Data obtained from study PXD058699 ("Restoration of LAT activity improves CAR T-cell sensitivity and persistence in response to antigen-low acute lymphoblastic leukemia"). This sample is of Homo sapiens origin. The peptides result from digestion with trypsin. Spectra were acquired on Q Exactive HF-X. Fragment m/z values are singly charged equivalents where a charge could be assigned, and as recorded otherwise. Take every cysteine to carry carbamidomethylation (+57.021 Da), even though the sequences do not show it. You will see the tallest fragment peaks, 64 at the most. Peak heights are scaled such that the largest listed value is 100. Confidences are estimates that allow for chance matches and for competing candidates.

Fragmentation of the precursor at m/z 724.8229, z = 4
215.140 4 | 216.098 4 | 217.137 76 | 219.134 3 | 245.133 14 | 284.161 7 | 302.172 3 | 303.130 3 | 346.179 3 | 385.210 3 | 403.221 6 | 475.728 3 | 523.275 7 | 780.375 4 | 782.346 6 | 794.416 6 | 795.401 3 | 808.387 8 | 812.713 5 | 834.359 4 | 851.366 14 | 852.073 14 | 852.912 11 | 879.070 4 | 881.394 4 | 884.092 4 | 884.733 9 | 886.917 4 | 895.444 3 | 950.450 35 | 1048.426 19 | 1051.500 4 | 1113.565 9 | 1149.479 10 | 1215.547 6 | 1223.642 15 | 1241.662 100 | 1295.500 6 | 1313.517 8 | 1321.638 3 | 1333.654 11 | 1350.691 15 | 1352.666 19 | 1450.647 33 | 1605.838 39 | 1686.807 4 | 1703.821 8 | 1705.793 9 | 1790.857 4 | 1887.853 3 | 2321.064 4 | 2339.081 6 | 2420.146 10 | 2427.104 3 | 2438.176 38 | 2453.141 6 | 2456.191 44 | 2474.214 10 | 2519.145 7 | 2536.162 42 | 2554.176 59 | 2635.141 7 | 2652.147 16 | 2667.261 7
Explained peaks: {"y5": 523.275, "y11": 1241.662, "y15": 1703.821, "y23": 2652.147, "y23^3": 884.733, "b2": 245.133, "b3": 346.179, "y11-18": 1223.642, "y15-98": 1605.838, "y15-17": 1686.807, "y16-98^2": 886.917, "y17-98": 1887.853, "y21-98": 2339.081, "y22-98": 2453.141, "y23-98": 2554.176, "y23-17": 2635.141, "y24-98": 2667.261, "a2": 217.137, "internal-IT": 215.140, "internal-TN": 216.098, "internal-TNS": 303.130}
Sequence: MITNSLNHDS(ph)PPST(ph)PPRRPDTSTSK
Est. probability: 0.55
Competing matches: MITNSLNHDS(ph)PPS(ph)TPPRRPDTSTSK (0.20); MITNS(ph)LNHDSPPST(ph)PPRRPDTSTSK (0.10)
Organism: Homo sapiens